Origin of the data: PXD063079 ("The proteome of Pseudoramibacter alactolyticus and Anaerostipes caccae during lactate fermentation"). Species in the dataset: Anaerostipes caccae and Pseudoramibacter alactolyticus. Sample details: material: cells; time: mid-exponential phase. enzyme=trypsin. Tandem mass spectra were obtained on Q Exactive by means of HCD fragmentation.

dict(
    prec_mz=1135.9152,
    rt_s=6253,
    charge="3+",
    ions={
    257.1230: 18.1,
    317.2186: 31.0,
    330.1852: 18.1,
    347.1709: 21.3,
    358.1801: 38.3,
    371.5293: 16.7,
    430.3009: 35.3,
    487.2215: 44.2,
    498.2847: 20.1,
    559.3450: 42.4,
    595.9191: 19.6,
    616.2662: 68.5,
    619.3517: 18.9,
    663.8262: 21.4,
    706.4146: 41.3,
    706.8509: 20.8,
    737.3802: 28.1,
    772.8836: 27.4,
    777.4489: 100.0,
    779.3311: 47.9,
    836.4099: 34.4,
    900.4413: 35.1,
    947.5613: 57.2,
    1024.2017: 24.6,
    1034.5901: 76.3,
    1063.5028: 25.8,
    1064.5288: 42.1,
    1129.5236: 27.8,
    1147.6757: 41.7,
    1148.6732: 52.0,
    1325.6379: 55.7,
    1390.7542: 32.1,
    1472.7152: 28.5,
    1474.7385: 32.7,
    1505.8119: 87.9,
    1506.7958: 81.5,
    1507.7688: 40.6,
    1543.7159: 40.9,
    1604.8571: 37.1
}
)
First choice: M[+15.9949]GLEEYK[+42.0106]GVYVFAQQVDNELSGIAFELLGK
Match confidence: probable, 90%
Molecular formula: C155H237N35O49S | Calculated mass: 3404.6850 Da | Intensity explained: 37% | Bonds covered: 10 of 29 | Source protein: Electron transfer flavoprotein FAD-binding domain protein (etfA, B0M9M9) | Residues: 1-30 | Species: Anaerostipes caccae | Measured neutral mass: 3404.724 Da
Assigned peaks: y3 = 317.22, y4 = 430.30, y5 = 559.35, y6 = 706.41, y7 = 777.45, y9 = 947.56, y10 = 1034.59, y11 = 1147.68, y13 = 1390.75, y15 = 1604.86, int(FAQ) = 347.17, y11 iso1 = 1148.67